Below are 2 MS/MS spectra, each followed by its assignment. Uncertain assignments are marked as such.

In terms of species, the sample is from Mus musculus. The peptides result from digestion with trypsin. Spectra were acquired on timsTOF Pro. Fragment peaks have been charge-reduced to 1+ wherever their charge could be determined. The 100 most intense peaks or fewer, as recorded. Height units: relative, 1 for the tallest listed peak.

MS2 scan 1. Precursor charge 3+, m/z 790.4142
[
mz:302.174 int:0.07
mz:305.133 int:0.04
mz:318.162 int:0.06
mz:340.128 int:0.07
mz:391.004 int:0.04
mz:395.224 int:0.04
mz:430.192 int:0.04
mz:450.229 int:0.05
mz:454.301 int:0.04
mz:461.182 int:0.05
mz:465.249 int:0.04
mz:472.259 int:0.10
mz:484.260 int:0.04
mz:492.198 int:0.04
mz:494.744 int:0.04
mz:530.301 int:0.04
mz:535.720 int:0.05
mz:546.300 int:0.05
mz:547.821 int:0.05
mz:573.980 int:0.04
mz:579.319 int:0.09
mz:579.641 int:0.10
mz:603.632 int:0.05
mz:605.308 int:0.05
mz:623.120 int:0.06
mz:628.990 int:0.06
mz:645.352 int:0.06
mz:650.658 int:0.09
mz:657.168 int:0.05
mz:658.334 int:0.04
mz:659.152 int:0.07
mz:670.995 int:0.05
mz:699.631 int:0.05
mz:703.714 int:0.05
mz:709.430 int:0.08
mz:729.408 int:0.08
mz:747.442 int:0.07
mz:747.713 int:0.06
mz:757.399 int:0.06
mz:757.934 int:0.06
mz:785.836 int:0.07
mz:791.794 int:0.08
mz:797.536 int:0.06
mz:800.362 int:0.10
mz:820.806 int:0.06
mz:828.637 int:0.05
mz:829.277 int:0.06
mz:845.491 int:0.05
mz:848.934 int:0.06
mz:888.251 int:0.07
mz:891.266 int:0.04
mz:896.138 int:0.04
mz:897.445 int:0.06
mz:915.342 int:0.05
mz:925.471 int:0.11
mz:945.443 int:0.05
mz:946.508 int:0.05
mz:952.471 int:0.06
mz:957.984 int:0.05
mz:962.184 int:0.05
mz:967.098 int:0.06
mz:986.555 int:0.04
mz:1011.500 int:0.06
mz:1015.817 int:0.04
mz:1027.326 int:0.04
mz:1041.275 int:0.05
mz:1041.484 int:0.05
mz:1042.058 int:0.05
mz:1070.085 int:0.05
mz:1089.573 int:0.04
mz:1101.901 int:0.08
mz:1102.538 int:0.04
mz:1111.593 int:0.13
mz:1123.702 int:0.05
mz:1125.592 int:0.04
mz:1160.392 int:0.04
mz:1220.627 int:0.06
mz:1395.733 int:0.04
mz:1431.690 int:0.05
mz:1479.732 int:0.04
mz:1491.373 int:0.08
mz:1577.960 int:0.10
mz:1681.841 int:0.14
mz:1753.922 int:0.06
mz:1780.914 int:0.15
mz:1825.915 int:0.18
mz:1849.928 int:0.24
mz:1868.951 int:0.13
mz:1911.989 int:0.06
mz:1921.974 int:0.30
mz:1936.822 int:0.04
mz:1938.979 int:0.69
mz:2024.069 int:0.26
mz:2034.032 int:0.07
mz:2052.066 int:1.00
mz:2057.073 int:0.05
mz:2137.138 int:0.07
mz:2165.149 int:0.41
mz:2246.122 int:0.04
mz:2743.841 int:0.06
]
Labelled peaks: 318.16 is y3, 472.26 is b4, 658.33 is b5, 757.40 is b6, 1681.84 is b14, 1780.91 is b15, 1938.98 is b17, 2052.07 is b18, 2165.15 is b19, 1111.59 is b20++, 1849.93 is b16-H2O, 925.47 is b16-H2O++, 1921.97 is b17-NH3, 2034.03 is b18-H2O, 729.41 is a6, 2024.07 is a18
Peptide candidates: {"IPNFWVTTFVNHPQVSALLGE": "55%"}

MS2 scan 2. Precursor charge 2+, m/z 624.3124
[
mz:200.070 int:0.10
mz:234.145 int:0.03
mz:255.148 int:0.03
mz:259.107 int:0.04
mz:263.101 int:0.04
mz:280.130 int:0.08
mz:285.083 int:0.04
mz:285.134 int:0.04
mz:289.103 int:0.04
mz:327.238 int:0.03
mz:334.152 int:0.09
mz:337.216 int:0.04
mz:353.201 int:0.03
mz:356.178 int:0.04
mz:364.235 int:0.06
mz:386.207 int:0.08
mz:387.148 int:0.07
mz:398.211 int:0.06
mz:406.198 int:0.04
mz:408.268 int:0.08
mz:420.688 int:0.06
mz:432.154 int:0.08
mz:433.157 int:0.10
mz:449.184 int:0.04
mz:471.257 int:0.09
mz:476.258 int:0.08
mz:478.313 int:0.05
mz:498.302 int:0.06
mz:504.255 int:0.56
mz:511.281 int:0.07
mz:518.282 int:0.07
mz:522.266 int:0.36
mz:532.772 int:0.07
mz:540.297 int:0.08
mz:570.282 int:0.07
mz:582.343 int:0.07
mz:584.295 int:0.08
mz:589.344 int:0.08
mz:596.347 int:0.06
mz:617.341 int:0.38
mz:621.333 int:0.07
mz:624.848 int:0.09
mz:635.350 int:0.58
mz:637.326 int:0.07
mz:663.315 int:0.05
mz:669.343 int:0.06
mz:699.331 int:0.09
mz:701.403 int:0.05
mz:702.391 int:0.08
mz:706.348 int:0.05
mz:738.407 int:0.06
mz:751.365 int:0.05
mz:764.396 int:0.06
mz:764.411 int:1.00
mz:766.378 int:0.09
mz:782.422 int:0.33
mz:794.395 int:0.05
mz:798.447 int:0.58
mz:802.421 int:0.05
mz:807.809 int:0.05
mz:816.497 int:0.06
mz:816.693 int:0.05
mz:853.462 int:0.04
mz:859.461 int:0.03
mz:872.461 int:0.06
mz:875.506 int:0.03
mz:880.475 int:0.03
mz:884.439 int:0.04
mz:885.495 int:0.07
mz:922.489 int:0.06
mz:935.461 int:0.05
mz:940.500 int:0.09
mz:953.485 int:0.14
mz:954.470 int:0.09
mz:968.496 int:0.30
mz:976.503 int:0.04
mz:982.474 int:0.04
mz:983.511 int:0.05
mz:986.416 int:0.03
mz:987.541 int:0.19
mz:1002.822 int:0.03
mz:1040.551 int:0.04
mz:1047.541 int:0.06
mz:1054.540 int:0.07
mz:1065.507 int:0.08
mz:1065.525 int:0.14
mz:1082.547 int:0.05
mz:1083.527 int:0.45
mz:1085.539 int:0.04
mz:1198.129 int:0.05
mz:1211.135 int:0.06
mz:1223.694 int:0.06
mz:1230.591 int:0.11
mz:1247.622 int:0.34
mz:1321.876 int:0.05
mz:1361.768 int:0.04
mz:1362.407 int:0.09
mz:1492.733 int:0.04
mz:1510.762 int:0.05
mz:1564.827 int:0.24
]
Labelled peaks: 280.13 is y2, 976.50 is y7, 1047.54 is y8, 522.27 is b5, 635.35 is b6, 782.42 is b7, 968.50 is b8, 1082.55 is b9, 263.10 is y2-NH3, 449.18 is y3-NH3, 504.26 is b5-H2O, 617.34 is b6-H2O, 764.41 is b7-H2O, 1065.51 is b9-NH3, 532.77 is b9-H2O++, 940.50 is a8, 1054.54 is a9, 1247.62 is p, 364.24 is LHI internal, 584.30 is HIFW internal
Peptide candidates: {"EAALHIFWNF": "99%"}
Chemical formula: C62H82N14O14 | Theoretical neutral mass: 1246.6135 Da | Precursor mass error: -2.6 ppm | Protein: Importin-5 (Ipo5, Q8BKC5) | Residues: 149-158 | Taxon: Mus musculus